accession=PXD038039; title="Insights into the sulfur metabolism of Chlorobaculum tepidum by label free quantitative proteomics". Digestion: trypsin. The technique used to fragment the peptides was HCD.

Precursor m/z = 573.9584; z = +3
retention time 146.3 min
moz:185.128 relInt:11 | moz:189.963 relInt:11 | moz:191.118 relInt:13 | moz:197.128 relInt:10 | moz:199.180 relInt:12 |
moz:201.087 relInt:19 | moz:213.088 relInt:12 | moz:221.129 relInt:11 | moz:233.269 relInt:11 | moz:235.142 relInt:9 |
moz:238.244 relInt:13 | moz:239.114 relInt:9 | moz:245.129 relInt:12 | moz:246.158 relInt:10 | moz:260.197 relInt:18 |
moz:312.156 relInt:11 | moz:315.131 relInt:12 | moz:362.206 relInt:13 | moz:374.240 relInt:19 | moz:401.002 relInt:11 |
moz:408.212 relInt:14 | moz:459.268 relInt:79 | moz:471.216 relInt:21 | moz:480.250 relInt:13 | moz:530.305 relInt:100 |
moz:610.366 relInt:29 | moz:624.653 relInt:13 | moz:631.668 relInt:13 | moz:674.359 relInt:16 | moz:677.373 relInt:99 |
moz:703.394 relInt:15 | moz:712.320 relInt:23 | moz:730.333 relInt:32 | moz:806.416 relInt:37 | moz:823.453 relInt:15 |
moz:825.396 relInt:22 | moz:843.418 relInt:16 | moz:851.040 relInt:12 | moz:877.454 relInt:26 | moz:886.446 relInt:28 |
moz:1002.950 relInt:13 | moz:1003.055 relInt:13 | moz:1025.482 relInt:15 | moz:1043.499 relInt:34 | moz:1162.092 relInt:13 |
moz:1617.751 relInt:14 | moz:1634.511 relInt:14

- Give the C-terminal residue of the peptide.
  Arginine, i.e. R.

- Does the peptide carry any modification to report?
  The answer is no.

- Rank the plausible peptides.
  FWHTGTIAEFAGNIR
Chance of being right: 0.99

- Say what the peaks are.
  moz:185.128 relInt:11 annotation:internal-IA | moz:189.963 relInt:11 annotation:? | moz:191.118 relInt:13 annotation:? | moz:197.128 relInt:10 annotation:? | moz:199.180 relInt:12 annotation:? |
moz:201.087 relInt:19 annotation:internal-AE | moz:213.088 relInt:12 annotation:? | moz:221.129 relInt:11 annotation:? | moz:233.269 relInt:11 annotation:? | moz:235.142 relInt:9 annotation:? |
moz:238.244 relInt:13 annotation:? | moz:239.114 relInt:9 annotation:internal-HT | moz:245.129 relInt:12 annotation:? | moz:246.158 relInt:10 annotation:? | moz:260.197 relInt:18 annotation:? |
moz:312.156 relInt:11 annotation:? | moz:315.131 relInt:12 annotation:? | moz:362.206 relInt:13 annotation:? | moz:374.240 relInt:19 annotation:? | moz:401.002 relInt:11 annotation:? |
moz:408.212 relInt:14 annotation:? | moz:459.268 relInt:79 annotation:y4+ | moz:471.216 relInt:21 annotation:b3+ | moz:480.250 relInt:13 annotation:? | moz:530.305 relInt:100 annotation:y5+ |
moz:610.366 relInt:29 annotation:? | moz:624.653 relInt:13 annotation:? | moz:631.668 relInt:13 annotation:? | moz:674.359 relInt:16 annotation:? | moz:677.373 relInt:99 annotation:y6+ |
moz:703.394 relInt:15 annotation:? | moz:712.320 relInt:23 annotation:b6-H2O+ | moz:730.333 relInt:32 annotation:b6+ | moz:806.416 relInt:37 annotation:y7+ | moz:823.453 relInt:15 annotation:? |
moz:825.396 relInt:22 annotation:? | moz:843.418 relInt:16 annotation:b7+ | moz:851.040 relInt:12 annotation:? | moz:877.454 relInt:26 annotation:y8+ | moz:886.446 relInt:28 annotation:? |
moz:1002.950 relInt:13 annotation:? | moz:1003.055 relInt:13 annotation:? | moz:1025.482 relInt:15 annotation:b9-H2O+ | moz:1043.499 relInt:34 annotation:b9+ | moz:1162.092 relInt:13 annotation:? |
moz:1617.751 relInt:14 annotation:? | moz:1634.511 relInt:14 annotation:?

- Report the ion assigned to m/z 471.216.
  The ion b3+ accounts for m/z 471.216: the first 3 residues (FWH), charge 1+.